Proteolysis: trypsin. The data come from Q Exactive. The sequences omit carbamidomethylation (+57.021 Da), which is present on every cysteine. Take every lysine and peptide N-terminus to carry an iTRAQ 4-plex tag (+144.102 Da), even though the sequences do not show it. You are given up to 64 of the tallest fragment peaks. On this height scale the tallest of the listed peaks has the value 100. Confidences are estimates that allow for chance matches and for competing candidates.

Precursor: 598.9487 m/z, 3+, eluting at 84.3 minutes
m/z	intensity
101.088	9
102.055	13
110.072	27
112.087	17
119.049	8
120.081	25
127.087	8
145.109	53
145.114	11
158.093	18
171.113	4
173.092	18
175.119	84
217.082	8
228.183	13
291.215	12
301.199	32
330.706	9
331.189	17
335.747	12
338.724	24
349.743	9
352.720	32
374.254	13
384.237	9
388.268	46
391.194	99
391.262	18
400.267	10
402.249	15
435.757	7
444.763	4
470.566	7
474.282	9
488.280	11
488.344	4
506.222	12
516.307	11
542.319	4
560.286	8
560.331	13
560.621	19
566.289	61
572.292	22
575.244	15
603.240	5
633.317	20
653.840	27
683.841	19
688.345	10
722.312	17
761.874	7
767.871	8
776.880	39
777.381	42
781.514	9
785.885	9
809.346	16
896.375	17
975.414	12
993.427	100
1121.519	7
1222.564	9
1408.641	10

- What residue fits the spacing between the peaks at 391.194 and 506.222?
  The distance between the peaks is 115.028, which fits the residue mass of aspartate (D), 115.027.

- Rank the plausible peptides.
  WTKPSSFS[Phospho]DSER
Certainty: almost certain, 99%
Next best: none in contention

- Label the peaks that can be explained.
  E immonium at 102.055; R-NH3 immonium at 112.087; F immonium at 120.081; tag ion at 145.109; y(1)-NH3 at 158.093; y(1) at 175.119; int(SE) at 217.082; b(1) at 331.189; b(3)++ at 352.720; int(TK) at 374.254; y(3) at 391.194; b(5)-H2O++ at 435.757; b(5)++ at 444.763; b(6)++ at 488.280; y(4) at 506.222; p-H3PO4+++ at 566.289; y(5)-H3PO4 at 575.244; y(10)-H3PO4++ at 633.317; b(9)-H3PO4++ at 653.840; y(11)-H3PO4++ at 683.841; y(6)-H3PO4 at 722.312; b(11)-H3PO4++ at 761.874; y(7)-H3PO4 at 809.346; y(8)-H3PO4 at 896.375; y(9)-H3PO4 at 993.427

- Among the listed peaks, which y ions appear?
  y1, y3 and y4.

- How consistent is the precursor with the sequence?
  Against the calculated m/z of 598.9482, the error is +0.8 ppm.